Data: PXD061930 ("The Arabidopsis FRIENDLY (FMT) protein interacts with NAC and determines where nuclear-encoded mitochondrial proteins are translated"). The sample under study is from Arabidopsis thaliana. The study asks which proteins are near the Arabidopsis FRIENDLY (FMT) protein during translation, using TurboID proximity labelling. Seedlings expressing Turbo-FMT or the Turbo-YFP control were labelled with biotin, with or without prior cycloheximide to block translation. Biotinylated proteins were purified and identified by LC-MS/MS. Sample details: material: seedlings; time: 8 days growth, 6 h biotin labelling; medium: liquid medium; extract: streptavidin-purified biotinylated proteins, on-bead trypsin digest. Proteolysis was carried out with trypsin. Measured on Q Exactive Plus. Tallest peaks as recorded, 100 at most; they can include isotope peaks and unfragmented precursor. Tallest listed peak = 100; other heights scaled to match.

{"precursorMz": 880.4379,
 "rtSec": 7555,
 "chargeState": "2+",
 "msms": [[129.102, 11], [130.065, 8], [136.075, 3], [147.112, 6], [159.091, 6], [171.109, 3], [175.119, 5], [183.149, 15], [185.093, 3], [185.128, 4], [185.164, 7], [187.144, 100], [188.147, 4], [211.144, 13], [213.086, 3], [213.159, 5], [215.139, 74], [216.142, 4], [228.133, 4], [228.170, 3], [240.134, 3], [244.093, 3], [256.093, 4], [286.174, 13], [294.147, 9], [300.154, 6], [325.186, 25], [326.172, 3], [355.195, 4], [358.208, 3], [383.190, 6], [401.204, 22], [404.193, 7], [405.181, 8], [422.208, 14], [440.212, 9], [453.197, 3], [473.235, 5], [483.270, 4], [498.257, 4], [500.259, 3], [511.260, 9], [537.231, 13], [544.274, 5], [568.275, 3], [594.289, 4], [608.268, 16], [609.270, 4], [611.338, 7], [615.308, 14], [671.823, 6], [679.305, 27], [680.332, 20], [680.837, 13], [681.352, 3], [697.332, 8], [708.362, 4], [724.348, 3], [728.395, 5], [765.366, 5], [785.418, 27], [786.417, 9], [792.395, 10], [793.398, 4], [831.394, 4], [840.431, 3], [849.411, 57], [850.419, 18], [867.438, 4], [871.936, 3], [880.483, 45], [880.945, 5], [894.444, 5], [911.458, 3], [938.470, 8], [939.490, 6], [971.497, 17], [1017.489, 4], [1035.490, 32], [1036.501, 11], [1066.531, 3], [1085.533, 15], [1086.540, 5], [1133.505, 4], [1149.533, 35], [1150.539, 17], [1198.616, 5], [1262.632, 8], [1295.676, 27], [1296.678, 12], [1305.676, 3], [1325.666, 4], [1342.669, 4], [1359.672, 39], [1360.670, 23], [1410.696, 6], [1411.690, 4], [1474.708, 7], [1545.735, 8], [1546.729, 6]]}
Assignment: TLADPLNWGLAADQM(ox)K 0.99
Calculated monoisotopic mass: 1758.8611 Da
Matched intensity: 84%
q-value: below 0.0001
Residues the ladder does not order: T1-L2
Ions assigned: {"129.102": "y1-H2O", "147.112": "y1", "159.091": "immonium W", "183.149": "internal PL-CO", "185.093": "internal DP-CO", "185.128": "internal LA", "187.144": "a2", "188.147": "a2 13C", "211.144": "internal PL", "213.086": "internal DP", "215.139": "b2", "216.142": "b2 13C", "228.133": "internal LN", "244.093": "internal DQ", "286.174": "b3", "294.147": "y2", "300.154": "internal LAD", "325.186": "internal PLN", "326.172": "internal DPL", "358.208": "y3-CH4SO", "383.190": "b4-H2O", "401.204": "b4", "404.193": "y3-H2O", "405.181": "y3-NH3", "422.208": "y3", "440.212": "internal DPLN", "473.235": "y4-CH4SO", "498.257": "b5", "537.231": "y4", "544.274": "y5-CH4SO", "608.268": "y5", "609.270": "y5 13C", "611.338": "b6", "615.308": "y6-CH4SO", "671.823": "y12-NH3^2", "679.305": "y6", "680.332": "y12^2", "680.837": "y12^2 13C", "708.362": "b7-NH3", "728.395": "y7-CH4SO", "785.418": "y8-CH4SO", "786.417": "y8-CH4SO 13C", "792.395": "y7", "793.398": "y7 13C", "831.394": "y8-H2O", "849.411": "y8", "850.419": "y8 13C", "894.444": "b8-NH3", "911.458": "b8", "971.497": "y9-CH4SO", "1017.489": "y9-H2O", "1035.490": "y9", "1036.501": "y9 13C", "1085.533": "y10-CH4SO", "1086.540": "y10-CH4SO 13C", "1149.533": "y10", "1150.539": "y10 13C", "1198.616": "y11-CH4SO", "1262.632": "y11", "1295.676": "y12-CH4SO", "1296.678": "y12-CH4SO 13C", "1359.672": "y12", "1360.670": "y12 13C", "1410.696": "y13-CH4SO", "1411.690": "y13-CH4SO 13C", "1474.708": "y13", "1545.735": "y14", "1546.729": "y14 13C"}